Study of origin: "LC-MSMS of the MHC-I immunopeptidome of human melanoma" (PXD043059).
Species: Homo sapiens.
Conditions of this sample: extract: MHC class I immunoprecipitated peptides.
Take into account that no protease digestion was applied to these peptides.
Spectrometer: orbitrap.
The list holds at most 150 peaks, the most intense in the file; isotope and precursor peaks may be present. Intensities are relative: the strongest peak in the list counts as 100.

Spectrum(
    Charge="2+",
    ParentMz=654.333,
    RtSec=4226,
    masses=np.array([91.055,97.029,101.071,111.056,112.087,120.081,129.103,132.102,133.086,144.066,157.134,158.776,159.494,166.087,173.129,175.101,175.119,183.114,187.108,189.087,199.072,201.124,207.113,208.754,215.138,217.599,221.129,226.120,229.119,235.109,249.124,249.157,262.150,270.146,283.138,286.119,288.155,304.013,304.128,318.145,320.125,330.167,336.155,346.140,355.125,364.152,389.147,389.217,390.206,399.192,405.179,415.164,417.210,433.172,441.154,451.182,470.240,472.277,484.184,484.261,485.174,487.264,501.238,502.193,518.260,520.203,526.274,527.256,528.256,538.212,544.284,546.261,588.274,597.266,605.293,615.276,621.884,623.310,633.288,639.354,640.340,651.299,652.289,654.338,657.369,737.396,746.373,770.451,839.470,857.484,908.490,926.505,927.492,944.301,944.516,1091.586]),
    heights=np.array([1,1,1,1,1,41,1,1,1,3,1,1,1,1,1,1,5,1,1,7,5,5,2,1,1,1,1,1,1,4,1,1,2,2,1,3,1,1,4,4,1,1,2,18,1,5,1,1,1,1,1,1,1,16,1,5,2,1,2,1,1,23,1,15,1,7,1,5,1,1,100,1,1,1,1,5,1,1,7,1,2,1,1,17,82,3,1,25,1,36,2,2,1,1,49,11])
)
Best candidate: DTFSSILGPQSR
Confidence: very high, 99%
Modified residues: none
Elemental formula: C56H90N16O20
Calculated monoisotopic mass: 1306.6517 Da
Explained intensity: 87%
Bonds covered: 10 of 11
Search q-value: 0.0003
From protein: Ventricular zone-expressed PH domain-containing protein homolog 1 (VEPH1, Q14D04)
Residues: 336-347
Organism: Homo sapiens
Annotation: y1 +R = 175.12, y2 +S = 262.15, y3 +Q = 390.21, y4 +P = 487.26, y5 +G = 544.28, y6 +L = 657.37, y7 +I = 770.45, y8 +S = 857.48, y9 +S = 944.52, y10 +F = 1091.59, b3 +DTF = 364.15, b4 +S = 451.18, b5 +S = 538.21, b6 +I = 651.30, y4-NH3 = 470.24, y5-H2O = 526.27, y5-NH3 = 527.26, y6-H2O = 639.35, y6-NH3 = 640.34, y8-H2O = 839.47, y9-H2O = 926.51, y9-NH3 = 927.49, b2-H2O = 199.07, b3-H2O = 346.14, b4-H2O = 433.17, b5-H2O = 520.20, b6-H2O = 633.29, b7-H2O = 746.37, a2 = 189.09, a3 = 336.16, parent++ = 654.34, int. SI-CO = 173.13, int. SI-H2O = 183.11, int. SI = 201.12, int. FS-CO = 207.11, int. TF-CO = 221.13, int. PQ = 226.12, int. FS = 235.11, int. TF = 249.12, int. SSI-H2O = 270.15, int. GPQ = 283.14, int. SSI = 288.16, Q immonium = 101.07, R-NH3 immonium = 112.09, F immonium = 120.08, y5-NH3 isotope = 528.26